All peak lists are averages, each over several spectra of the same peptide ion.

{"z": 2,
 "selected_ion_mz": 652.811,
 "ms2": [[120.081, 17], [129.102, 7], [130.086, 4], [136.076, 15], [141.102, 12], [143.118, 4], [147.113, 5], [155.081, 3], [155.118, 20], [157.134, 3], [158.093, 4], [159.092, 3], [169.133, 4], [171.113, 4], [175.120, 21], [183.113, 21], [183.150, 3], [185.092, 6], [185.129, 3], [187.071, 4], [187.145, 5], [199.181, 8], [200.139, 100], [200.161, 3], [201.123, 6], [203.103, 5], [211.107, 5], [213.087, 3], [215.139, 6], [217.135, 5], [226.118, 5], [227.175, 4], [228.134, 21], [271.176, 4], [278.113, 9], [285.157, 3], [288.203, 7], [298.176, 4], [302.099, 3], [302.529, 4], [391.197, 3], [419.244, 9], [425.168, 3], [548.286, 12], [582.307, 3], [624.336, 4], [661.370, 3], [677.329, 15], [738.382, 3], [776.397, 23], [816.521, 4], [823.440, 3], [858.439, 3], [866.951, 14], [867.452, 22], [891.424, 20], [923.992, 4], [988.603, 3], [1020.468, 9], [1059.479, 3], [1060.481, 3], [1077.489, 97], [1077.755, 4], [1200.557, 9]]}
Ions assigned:
175.120: y1 +R
288.203: y2 +L
419.244: y3 +M
548.286: y4 +E
677.329: y5 +E
776.397: y6 +V
891.424: y7 +D
1020.468: y8 +E
1077.489: y9 +G
228.134: b2 +NI
285.157: b3 +G
158.093: y1-NH3
271.176: y2-NH3
1059.479: y9-H2O
211.107: b2-NH3
200.139: a2
143.118: internal IG-CO
171.113: internal IG
187.071: internal GE
302.099: internal GED
1060.481: y9-H2O M+1
Interpretation: NIGEDVEEMLR [99%]
Calculated monoisotopic mass: 1303.6078 Da
Share of listed intensity explained: 57%
Bond coverage: 9 of 10
Source protein: Bacterioferritin (bfr, P0ABD3)
Protein's organism: Escherichia coli
Residues whose order the peaks leave open: N1-I2

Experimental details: The sample under study is from Escherichia coli. Fragmentation: HCD.